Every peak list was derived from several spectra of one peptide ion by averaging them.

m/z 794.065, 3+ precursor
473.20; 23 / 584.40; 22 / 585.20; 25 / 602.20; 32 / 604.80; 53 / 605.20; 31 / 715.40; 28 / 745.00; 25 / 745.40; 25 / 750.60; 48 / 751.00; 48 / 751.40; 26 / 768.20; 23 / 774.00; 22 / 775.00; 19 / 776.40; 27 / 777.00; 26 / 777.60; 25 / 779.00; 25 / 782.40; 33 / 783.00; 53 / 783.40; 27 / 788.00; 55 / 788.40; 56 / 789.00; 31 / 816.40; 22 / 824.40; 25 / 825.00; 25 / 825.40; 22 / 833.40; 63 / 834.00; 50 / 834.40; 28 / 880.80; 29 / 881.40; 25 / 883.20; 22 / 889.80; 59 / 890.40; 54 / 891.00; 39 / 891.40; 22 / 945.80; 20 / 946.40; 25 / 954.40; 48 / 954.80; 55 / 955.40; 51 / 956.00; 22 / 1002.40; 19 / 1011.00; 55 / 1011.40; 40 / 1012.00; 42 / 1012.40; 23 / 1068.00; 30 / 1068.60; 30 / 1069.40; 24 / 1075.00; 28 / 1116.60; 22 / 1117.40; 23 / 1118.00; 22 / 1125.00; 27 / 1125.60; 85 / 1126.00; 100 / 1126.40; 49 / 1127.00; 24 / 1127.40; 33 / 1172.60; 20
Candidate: EENLNMHQVLDQTLLELNNL (prob. 99%)
Molecular formula: C101H166N28O36S; Calculated monoisotopic mass: 2379.1740 Da; Backbone bonds with an ion: 9 of 19
Annotation:
* 473.20 = y4
* 584.40 = y5-H2O
* 585.20 = y5-NH3
* 602.20 = y5
* 604.80 = b10^2
* 715.40 = y6
* 777.00 = b13^2
* 788.40 = parent-H2O^3
* 824.40 = b14-H2O^2
* 833.40 = b14^2
* 889.80 = b15^2
* 954.80 = b16^2
* 1011.00 = b17^2
* 1068.00 = b18^2
* 1125.00 = b19^2
* 1126.00 = y19^2
* 1172.60 = y10

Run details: Material from Danio rerio was analysed. Fragmented by CID. Fragments were measured at unit resolution, so match them within 0.5 m/z.